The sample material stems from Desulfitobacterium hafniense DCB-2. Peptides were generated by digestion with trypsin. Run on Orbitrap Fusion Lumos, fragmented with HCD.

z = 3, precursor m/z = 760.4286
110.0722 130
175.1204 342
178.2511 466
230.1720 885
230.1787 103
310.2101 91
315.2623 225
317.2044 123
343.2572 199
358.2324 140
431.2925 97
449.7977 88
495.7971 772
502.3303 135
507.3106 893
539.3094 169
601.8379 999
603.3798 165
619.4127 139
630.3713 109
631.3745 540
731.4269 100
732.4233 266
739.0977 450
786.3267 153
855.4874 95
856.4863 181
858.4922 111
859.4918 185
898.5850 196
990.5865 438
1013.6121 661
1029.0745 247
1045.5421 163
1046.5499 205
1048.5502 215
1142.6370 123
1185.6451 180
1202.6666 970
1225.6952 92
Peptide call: (tmt)-LM(ox)K(tmt)DDPDLEESK(tmt)R
Estimated confidence: 90%
Mass error: +8.4 ppm
Intensity explained: 60%
Cleavages seen: 5 of 12
Taxon: Desulfitobacterium hafniense
Precursor neutral mass: 2278.264 Da
Residues whose order the peaks leave open: M2-D5, P6-D7, L8-E10, S11-K12
Ion assignments:
- y1, 175.1204
- intact tag, 230.1720
- y3(2+), 310.2101
- a1, 315.2623
- b1, 343.2572
- y6(2+), 495.7971
- b5(2+), 539.3094
- y8(2+), 601.8379
- y3, 619.4127
- y4-NH3, 731.4269
- precursor-CH4SO(3+), 739.0977
- y5-H2O, 859.4918
- b4-CH4SO, 898.5850
- y6, 990.5865
- b5-CH4SO, 1013.6121
- y8-NH3, 1185.6451
- y8, 1202.6666
- b7-CH4SO, 1225.6952